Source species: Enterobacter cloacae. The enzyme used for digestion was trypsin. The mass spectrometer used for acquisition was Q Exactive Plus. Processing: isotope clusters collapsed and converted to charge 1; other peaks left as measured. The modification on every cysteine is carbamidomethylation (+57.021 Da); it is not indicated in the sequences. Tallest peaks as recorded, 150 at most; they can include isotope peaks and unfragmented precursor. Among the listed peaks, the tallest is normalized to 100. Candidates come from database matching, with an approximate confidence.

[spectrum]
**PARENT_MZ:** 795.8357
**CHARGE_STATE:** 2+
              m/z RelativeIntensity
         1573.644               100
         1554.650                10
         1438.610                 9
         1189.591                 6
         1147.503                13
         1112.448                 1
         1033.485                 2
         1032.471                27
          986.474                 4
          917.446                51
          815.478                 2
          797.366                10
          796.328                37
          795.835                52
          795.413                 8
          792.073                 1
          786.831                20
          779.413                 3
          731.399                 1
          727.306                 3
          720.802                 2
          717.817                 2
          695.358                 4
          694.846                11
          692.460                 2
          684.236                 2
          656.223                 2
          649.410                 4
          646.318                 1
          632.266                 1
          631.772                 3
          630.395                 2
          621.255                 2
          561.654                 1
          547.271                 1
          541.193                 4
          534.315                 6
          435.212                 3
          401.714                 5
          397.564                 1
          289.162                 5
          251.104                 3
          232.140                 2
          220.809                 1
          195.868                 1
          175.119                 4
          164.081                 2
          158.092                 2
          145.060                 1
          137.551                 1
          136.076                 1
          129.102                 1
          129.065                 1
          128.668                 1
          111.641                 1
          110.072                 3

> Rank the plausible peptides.
QAEDDN[+0.9840]DREVEGGR
Assignment confidence: 99%

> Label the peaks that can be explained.
158.09 = y1-NH3, 175.12 = y1, 232.14 = y2, 289.16 = y3, 401.71 = y7(2+), 541.19 = b5-H2O, 631.77 = y11(2+), 646.32 = y6, 656.22 = b6-H2O, 786.83 = precursor-H2O(2+), 795.84 = precursor(2+), 917.45 = y8, 1032.47 = y9, 1147.50 = y10

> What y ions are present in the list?
y1, y2, y3, y6, y7, y8, y9, y10 and y11.

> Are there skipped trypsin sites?
The missed-cleavage count is 1, with no cut after R8.

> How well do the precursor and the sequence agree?
By calculation the m/z is 795.8350, which means an error of +0.9 ppm.

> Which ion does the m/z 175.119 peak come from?
Identity of m/z 175.119: y1 - the last residue (R), charge 1+.